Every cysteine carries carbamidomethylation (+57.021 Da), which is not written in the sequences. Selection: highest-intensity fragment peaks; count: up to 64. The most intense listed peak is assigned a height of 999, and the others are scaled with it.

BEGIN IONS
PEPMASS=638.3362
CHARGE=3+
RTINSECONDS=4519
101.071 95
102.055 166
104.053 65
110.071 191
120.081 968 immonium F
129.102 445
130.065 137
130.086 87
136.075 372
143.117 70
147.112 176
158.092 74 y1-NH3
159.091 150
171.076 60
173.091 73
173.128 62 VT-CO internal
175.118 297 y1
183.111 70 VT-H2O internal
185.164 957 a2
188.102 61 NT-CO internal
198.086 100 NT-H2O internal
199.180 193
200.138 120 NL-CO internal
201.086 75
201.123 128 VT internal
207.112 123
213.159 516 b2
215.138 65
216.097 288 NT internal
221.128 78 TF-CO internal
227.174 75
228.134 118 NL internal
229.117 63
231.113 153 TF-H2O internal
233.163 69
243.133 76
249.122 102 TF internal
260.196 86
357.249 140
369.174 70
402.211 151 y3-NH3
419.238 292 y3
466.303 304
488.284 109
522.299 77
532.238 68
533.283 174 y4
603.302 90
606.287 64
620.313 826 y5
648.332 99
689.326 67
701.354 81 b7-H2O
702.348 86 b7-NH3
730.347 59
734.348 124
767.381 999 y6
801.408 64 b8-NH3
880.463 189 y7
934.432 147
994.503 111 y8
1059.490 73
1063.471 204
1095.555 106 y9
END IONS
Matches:
1. LVNTFSGVTNLFSNPFR - confident, 99%
Calculated monoisotopic mass: 1911.9843 Da
Share of listed intensity explained: 61%
Source protein: 85/88 kDa calcium-independent phospholipase A2 (PLA2G6, O60733)
Location: 7-23
Observed mass: 1911.987 Da

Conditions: The sample was sourced from Homo sapiens. Conditions of this sample: material: ejaculated spermatozoa. Peptides were produced with trypsin as the protease. Fragment ions were generated by HCD.